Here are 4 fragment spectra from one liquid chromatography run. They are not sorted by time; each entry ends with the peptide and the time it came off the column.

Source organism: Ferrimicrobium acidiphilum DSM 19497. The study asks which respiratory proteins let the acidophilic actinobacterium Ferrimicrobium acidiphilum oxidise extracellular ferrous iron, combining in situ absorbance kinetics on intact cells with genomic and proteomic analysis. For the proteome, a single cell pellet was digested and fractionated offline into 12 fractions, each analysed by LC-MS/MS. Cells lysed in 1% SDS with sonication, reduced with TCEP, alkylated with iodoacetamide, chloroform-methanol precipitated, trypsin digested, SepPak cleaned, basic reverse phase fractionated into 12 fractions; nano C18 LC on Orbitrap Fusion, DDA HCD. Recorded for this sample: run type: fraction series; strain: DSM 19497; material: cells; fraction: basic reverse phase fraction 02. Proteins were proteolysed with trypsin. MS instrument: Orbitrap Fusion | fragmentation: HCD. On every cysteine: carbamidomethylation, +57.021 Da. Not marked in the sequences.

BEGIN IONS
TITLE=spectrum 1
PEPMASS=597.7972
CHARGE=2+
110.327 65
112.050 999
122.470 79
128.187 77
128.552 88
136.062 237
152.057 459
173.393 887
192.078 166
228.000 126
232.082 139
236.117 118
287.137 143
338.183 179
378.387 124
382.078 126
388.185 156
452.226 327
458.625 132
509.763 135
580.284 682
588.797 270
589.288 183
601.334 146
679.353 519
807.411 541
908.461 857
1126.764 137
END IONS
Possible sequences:
1. TGQTQVQNYR | secure, 99%
Ion assignments: 287.137: b3 | 338.183: y2 | 388.185: b4 | 452.226: y3 | 509.763: y8-H2O^2+ | 580.284: y4 | 588.797: precursor-H2O^2+ | 589.288: precursor-NH3^2+ | 679.353: y5 | 807.411: y6 | 908.461: y7
Recorded at 20.2 min

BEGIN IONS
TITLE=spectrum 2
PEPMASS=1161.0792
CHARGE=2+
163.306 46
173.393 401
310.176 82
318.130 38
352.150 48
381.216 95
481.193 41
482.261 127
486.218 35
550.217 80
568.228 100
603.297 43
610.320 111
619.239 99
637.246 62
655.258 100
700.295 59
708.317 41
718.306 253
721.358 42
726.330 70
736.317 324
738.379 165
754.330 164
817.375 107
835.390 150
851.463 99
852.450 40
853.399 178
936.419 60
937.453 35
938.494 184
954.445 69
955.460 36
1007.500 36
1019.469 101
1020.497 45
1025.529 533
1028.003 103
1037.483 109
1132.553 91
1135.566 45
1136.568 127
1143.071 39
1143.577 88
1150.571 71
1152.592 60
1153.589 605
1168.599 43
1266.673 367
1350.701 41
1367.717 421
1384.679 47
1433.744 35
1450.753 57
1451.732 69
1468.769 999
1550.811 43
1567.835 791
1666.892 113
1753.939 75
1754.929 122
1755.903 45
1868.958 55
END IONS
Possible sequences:
1. SYTTDSVVTTLQSSLQQTAYK | secure, 99%
Ion assignments: 310.176: y2 | 318.130: internal TTD | 352.150: b3 | 381.216: y3 | 481.193: internal YTTD | 482.261: y4 | 550.217: b5-H2O | 568.228: b5 | 610.320: y5 | 637.246: b6-H2O | 655.258: b6 | 721.358: y6-NH3 | 726.330: a7 | 736.317: b7-H2O | 738.379: y6 | 754.330: b7 | 835.390: b8-H2O | 851.463: y7 | 853.399: b8 | 938.494: y8 | 954.445: b9 | 1025.529: y9 | 1037.483: b10-H2O | 1135.566: y10-H2O | 1136.568: y10-NH3 | 1150.571: b11-H2O | 1153.589: y10 | 1266.673: y11 | 1350.701: y12-NH3 | 1367.717: y12 | 1450.753: y13-H2O | 1451.732: y13-NH3 | 1468.769: y13 | 1550.811: y14-NH3 | 1567.835: y14 | 1666.892: y15 | 1753.939: y16 | 1754.929: y16 M+1 | 1868.958: y17
Recorded at 42.4 min

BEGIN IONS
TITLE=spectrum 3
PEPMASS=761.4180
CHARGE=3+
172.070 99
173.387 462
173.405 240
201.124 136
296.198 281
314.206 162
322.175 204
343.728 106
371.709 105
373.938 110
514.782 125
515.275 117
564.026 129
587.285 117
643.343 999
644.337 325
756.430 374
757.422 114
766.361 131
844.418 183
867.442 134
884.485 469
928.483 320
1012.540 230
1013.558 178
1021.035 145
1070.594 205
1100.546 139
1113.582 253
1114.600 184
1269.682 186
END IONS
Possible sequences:
1. VTILPTGM(+15.99)ALGVTQQLPLEER | secure, 99%
Ion assignments: 201.124: b2 | 296.198: b3-H2O | 314.206: b3 | 322.175: y5^2+ | 587.285: internal PTGM(+15.99)AL | 643.343: y5 | 756.430: y6 | 884.485: y7 | 928.483: y17^2+ | 1012.540: y8 | 1070.594: b11 | 1113.582: y9 | 1269.682: y11
Recorded at 42.6 min

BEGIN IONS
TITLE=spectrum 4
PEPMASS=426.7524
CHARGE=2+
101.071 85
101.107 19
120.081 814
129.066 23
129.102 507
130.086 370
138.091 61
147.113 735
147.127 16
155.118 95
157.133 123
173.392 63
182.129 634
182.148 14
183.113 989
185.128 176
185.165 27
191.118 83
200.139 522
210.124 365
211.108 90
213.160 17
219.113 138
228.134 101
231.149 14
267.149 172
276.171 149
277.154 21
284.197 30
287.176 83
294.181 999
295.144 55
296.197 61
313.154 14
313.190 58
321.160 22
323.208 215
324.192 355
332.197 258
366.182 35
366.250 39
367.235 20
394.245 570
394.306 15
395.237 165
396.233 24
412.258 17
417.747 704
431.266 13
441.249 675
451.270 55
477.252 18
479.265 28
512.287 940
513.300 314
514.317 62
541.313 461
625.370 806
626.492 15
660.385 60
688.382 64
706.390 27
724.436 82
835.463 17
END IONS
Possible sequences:
1. QVLAFFK | secure, 99%
Ion assignments: 101.071: a1 | 101.107: immonium K | 120.081: immonium F | 129.102: y1-H2O | 130.086: y1-NH3 | 147.113: y1 | 157.133: internal LA-CO | 185.128: internal LA | 185.165: internal VL-CO | 191.118: internal AF-CO | 200.139: a2 | 210.124: b2-H2O | 211.108: b2-NH3 | 213.160: internal VL | 219.113: internal AF | 228.134: b2 | 267.149: internal FF-CO | 276.171: y2-H2O | 277.154: y2-NH3 | 284.197: internal VLA | 294.181: y2 | 295.144: internal FF | 313.190: y5^2+ | 323.208: b3-H2O | 324.192: b3-NH3 | 332.197: internal LAF | 366.182: internal AFF | 394.245: b4-H2O | 412.258: b4 | 417.747: precursor-H2O^2+ | 431.266: internal VLAF | 441.249: y3 | 479.265: internal LAFF | 512.287: y4 | 541.313: b5-H2O | 625.370: y5 | 688.382: b6-H2O | 706.390: b6 | 724.436: y6
Recorded at 38.9 min